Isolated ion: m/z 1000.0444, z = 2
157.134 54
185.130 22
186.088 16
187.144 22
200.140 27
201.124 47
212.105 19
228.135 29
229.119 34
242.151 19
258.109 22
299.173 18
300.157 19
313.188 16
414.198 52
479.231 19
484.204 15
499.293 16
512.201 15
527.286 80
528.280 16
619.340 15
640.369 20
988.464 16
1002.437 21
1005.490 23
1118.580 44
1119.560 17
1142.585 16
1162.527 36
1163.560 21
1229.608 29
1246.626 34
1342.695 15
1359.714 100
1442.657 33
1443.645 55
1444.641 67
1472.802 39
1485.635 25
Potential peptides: {"DIANLILQLQEEKENTK": "near certain, 99%"}
Theoretical neutral mass: 1998.0633 Da | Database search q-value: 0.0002 | Neutral mass: 1998.074 Da
Fragment assignments: 619.340 y5+; 1005.490 y8+; 1118.580 y9+; 1246.626 y10+; 1359.714 y11+; 1472.802 y12+; 229.119 b2+; 300.157 b3+; 414.198 b4+; 527.286 b5+; 640.369 b6+; 988.464 y8-NH3+; 1229.608 y10-NH3+; 1342.695 y11-NH3+; 201.124 a2+; 157.134 internal-IA-CO; 185.130 internal-IA; 186.088 internal-AN; 200.140 internal-NL-CO; 228.135 internal-NL; 242.151 internal-LQ; 258.109 internal-QE; 299.173 internal-IAN

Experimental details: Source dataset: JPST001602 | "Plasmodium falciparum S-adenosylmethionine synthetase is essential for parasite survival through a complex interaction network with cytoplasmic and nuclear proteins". Sample details: organism: Plasmodium falciparum; strain: NF54; extract: streptavidin pull-down of biotinylated proteins; method: nanoLC-MS/MS Orbitrap Exploris 480 DDA positive mode. Digestion of the proteins employed trypsin. Fragmented by HCD.